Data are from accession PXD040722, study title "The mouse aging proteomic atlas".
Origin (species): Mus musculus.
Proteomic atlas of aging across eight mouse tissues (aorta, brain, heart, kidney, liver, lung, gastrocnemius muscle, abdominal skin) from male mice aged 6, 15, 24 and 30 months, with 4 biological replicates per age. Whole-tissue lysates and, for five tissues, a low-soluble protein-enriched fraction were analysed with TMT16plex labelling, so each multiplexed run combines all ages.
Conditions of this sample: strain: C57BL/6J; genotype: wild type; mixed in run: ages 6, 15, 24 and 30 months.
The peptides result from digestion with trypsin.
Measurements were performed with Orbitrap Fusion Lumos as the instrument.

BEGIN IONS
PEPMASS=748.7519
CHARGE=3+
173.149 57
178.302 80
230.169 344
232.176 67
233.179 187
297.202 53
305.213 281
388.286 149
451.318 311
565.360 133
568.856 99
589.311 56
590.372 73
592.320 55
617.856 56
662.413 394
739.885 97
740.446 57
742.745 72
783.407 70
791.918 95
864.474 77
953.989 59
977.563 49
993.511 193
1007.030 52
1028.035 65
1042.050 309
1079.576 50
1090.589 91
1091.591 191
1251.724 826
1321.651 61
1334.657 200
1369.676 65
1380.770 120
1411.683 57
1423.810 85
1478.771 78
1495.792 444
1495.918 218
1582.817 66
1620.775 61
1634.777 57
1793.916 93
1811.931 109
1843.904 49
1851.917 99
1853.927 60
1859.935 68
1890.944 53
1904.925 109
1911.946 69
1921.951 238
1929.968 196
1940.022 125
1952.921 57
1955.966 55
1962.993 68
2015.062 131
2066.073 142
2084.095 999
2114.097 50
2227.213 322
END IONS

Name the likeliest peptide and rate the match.
[TMTpro]-K[TMTpro]RNEDEDSPNK[TMTpro] 0.99

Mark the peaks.
451.318 [y1], 565.360 [y2], 662.413 [y3], 864.474 [y5], 993.511 [y6], 568.856 [b4(2+)], 1251.724 [b5], 1380.770 [b6], 1495.792 [b7], 1582.817 [b8], 791.918 [b8(2+)], 1793.916 [b10], 617.856 [b5-17(2+)], 1478.771 [b7-17], 739.885 [b7-17(2+)], 783.407 [b8-17(2+)], 742.745 [precursor-18(3+)], 305.213 [cleaved tag]